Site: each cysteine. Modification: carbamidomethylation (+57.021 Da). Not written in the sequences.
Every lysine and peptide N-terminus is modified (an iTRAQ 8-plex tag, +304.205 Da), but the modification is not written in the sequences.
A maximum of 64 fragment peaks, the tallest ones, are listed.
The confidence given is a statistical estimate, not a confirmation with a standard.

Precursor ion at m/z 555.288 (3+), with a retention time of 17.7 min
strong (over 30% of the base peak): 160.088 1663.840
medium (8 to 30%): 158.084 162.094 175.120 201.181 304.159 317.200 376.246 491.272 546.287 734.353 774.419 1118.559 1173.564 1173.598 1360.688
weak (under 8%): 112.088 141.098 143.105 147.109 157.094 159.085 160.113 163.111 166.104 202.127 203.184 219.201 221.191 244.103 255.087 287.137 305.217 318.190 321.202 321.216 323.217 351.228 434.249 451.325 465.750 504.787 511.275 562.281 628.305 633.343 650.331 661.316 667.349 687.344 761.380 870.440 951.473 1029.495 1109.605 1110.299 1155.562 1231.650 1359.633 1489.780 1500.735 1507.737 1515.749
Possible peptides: {"ADQDRLDLEER": "confident, 99%"}
Calculated monoisotopic mass: 1662.8480 Da
Backbone bonds with an ion: 8 of 10
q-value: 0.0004
Source protein: Structural maintenance of chromosomes protein 1A (Smc1a, Q9CU62)
Protein's organism: Mus musculus
Neutral mass: 1662.842 Da
Fragment assignments: 1663.84 is precursor, 304.16 is y(2), 491.27 is b(2), 175.12 is y(1), 546.29 is y(4), 1173.60 is y(9), 1118.56 is b(7), 1360.69 is b(9), 734.35 is b(4), 376.25 is b(1), 661.32 is y(5), 465.75 is y(7)(2+), 287.14 is y(2)-NH3, 1231.65 is b(8), 1155.56 is y(9)-H2O

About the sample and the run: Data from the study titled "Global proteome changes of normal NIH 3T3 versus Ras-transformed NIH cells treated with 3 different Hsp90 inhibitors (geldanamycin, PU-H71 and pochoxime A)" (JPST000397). Source organism: Mus musculus. Recorded for this sample: material: cultured fibroblast cells; time: 24 h treatment; medium: DMEM with 10% fetal bovine serum; mixed in run: normal NIH-3T3 and Ras-transformed NIH-3T3 cells treated with vehicle (DMSO), geldanamycin, PU-H71 or pochoxime A. Digest: trypsin. Acquired on TripleTOF 5600.